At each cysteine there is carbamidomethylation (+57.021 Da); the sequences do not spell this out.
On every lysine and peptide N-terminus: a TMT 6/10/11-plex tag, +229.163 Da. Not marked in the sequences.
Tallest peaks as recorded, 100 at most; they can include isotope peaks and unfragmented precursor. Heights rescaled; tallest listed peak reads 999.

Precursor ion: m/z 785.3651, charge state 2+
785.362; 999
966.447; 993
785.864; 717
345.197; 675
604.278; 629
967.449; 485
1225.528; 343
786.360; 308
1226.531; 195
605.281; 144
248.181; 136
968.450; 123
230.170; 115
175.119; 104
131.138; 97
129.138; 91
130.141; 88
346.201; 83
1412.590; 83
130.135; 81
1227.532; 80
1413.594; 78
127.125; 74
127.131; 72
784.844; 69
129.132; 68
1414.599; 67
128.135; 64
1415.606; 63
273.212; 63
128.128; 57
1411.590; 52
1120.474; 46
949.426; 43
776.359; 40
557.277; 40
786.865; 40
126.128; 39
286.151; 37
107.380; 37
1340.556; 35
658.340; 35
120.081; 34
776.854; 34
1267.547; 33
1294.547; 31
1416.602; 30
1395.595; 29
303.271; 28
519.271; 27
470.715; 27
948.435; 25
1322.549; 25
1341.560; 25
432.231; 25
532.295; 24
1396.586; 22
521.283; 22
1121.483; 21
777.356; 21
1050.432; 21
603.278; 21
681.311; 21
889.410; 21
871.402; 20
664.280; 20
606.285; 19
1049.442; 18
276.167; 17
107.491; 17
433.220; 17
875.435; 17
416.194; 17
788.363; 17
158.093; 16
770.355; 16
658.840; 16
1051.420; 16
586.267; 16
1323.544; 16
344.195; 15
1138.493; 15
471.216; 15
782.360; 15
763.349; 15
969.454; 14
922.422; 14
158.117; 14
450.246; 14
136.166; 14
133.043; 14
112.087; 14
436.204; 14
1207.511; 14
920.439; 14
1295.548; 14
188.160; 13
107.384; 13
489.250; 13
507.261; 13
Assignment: DSGDPSTCAFQR
Chance of being right: 99%
Modifications: only the fixed ones
Elemental formula: C61[13C]4H101N18[15N]O24S
Theoretical neutral mass: 1568.7092 Da
Precursor mass error: +4.1 ppm
Backbone bonds with an ion: 10 of 11
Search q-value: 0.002
Annotated peaks:
precursor 2+	785.362
y8	966.447
precursor 2+ iso1	785.864
b1	345.197
b4	604.278
y8 iso1	967.449
y11	1225.528
precursor 2+ iso2	786.360
y11 iso1	1226.531
b4 iso1	605.281
y8 iso2	968.450
tag ion	230.170
y1	175.119
reporter	131.138
reporter	129.138
reporter	130.141
b1 iso1	346.201
reporter	130.135
y11 iso2	1227.532
reporter	127.125
reporter	127.131
reporter	129.132
reporter	128.135
reporter	128.128
b9	1120.474
y8-NH3	949.426
precursor-H2O 2+	776.359
precursor 2+ iso3	786.865
reporter	126.128
y2-NH3	286.151
immonium F	120.081
precursor-H2O 2+ iso1	776.854
b10	1267.547
b11	1395.595
y8-H2O	948.435
b2	432.231
b11 iso1	1396.586
y4	521.283
b9 iso1	1121.483
precursor-H2O 2+ iso2	777.356
y5	681.311
b7	889.410
b7-H2O	871.402
int(PSTCAF)	664.280
b4 iso2	606.285
b8	1049.442
y3-NH3	433.220
b6	788.363
y1-NH3	158.093
b6-H2O	770.355
b4-H2O	586.267
y10	1138.493
y6	782.360
y8 iso3	969.454
y3	450.246
immonium C(cam)	133.043
immonium R-NH3	112.087
y11-H2O	1207.511
b3	489.250

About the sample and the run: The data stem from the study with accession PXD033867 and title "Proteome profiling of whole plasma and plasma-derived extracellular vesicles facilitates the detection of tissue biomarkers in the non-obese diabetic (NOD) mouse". Sample from Mus musculus. Plasma from pre-diabetic NOD mice (a type 1 diabetes model) was profiled as whole depleted plasma and as plasma-derived extracellular vesicle fractions. The aim was to test whether parallel analysis increases proteome depth and helps find tissue-enriched proteins. Recorded for this sample: strain: NOD; fraction: HiRIEF fraction 02. Protease used: trypsin. Mass spectrometer Q Exactive HF, fragmentation HCD.